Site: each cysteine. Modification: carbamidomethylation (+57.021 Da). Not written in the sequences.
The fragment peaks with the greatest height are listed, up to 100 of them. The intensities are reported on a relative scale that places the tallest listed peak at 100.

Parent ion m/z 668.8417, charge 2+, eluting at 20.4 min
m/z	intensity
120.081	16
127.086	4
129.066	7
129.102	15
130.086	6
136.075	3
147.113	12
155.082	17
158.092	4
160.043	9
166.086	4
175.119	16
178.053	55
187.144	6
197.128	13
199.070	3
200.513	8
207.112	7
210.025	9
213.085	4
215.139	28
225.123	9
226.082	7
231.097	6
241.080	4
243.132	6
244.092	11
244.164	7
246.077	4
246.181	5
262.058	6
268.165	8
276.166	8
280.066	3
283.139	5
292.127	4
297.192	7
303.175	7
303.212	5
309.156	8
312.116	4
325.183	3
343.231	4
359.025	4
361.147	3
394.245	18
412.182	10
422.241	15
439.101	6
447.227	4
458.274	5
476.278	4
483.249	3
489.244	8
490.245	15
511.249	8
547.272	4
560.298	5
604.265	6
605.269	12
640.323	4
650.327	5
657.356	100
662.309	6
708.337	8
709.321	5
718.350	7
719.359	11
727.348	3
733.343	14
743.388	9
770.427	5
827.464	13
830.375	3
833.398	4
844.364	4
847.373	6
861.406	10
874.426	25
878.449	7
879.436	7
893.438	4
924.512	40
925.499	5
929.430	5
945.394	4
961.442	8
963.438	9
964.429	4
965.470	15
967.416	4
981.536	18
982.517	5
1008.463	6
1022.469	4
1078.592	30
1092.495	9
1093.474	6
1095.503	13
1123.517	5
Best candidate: EEPGPGLPGQEVK (99%)
Monoisotopic mass: 1335.6670 Da
Mass error: +1.3 ppm
Cleavages seen: 8 of 12
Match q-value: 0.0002
Peak annotations: y6 657.356, y9 924.512, y11 1078.592, y10 981.536, int. PGPGL 422.241, y1-H2O 129.102, y8 827.464, y1 147.113, int. PGQE 412.182, int. PGPG 309.156, int. PGL 268.165, int. PGQEV 511.249, a2 231.097, y1-NH3 130.086, b7-H2O 662.309, y2 246.181, y5 560.298, int. PGQ 283.139, y6-NH3 640.323, b2-H2O 241.080

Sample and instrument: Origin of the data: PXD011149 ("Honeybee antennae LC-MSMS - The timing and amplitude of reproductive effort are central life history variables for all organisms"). Sample source (organism): Apis mellifera. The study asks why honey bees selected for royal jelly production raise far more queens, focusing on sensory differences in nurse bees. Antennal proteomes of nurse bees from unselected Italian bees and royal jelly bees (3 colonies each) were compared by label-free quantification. Peptides were produced with trypsin as the protease. Spectra from Q Exactive.